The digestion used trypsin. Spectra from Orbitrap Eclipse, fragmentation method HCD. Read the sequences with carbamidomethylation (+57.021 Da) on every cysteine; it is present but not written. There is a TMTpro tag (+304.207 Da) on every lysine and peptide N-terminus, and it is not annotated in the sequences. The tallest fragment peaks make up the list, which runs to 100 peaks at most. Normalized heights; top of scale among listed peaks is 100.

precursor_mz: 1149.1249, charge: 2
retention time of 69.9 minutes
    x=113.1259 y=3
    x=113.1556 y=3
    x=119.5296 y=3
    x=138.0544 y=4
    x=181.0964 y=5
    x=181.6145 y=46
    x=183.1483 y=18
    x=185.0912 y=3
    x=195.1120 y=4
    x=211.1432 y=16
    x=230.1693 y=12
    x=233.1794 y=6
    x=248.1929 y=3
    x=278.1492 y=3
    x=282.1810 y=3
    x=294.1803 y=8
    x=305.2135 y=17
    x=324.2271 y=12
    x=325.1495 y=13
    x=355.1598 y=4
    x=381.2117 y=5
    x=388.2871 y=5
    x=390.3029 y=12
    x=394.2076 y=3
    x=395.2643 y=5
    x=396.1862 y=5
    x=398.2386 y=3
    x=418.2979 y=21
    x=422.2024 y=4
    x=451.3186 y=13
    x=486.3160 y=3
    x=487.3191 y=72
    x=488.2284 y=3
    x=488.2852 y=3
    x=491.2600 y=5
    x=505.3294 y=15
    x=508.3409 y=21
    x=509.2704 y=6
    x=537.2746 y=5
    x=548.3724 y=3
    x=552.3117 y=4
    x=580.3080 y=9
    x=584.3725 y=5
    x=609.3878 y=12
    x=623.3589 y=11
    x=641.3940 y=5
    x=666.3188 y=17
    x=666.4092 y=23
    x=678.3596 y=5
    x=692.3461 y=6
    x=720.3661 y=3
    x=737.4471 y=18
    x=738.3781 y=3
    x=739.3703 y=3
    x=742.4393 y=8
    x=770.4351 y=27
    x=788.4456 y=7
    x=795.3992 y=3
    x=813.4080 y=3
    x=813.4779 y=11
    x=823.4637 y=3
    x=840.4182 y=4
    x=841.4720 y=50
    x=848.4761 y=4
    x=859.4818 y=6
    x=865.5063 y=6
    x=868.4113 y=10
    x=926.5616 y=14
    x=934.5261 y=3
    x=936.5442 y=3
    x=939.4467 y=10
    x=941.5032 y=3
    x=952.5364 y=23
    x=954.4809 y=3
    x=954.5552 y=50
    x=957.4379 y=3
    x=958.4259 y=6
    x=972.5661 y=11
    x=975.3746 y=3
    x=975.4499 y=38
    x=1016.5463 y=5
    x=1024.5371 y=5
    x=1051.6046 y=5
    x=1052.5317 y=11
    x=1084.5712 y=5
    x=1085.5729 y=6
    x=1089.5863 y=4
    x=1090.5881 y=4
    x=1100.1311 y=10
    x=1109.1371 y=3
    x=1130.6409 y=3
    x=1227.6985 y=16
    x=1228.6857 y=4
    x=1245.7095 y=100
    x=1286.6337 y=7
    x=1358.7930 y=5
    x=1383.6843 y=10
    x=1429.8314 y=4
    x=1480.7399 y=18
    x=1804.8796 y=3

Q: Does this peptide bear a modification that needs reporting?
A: The answer is yes: phosphorylation on S2.

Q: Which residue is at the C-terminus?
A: Lysine [K].

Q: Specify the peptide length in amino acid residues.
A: Length: 17 residues.

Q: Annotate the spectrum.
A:
451.3186 → y1
508.3409 → y2
609.3878 → y3
666.4092 → y4
737.4471 → y5
865.5063 → y6
952.5364 → y7
1051.6046 → y8
1245.7095 → y10
623.3589 → y10(2+)
1358.7930 → y11
1429.8314 → y12
418.2979 → b1
739.3703 → b4
868.4113 → b5
939.4467 → b6
1052.5317 → b7
848.4761 → y6-NH3
934.5261 → y7-H2O
1130.6409 → y9-H2O
1227.6985 → y10-H2O
1228.6857 → y10-NH3
487.3191 → b2-H3PO4
584.3725 → b3-H3PO4
641.3940 → b4-H3PO4
770.4351 → b5-H3PO4
841.4720 → b6-H3PO4
954.5552 → b7-H3PO4
390.3029 → a1
840.4182 → a5
1024.5371 → a7
1100.1311 → parent-H3PO4(2+)
183.1483 → internal LP-CO
195.1120 → internal PP
211.1432 → internal LP
282.1810 → internal ALP
294.1803 → internal PPV
355.1598 → internal PGEA
381.2117 → internal PPVS
509.2704 → internal PPVSQ
580.3080 → internal PPVSQA
305.2135 → intact tag

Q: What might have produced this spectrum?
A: {"LS[+79.9663]PGEALPPVSQAGTGK": "99%"}

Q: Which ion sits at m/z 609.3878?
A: The annotation at m/z 609.3878 is y3, which stands for the last 3 residues (TGK), charge 1+.

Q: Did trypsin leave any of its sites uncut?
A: Missed sites: 0.

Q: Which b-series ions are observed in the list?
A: b1, b4, b5, b6 and b7.

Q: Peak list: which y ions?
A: y1, y2, y3, y4, y5, y6, y7, y8, y10, y11 and y12.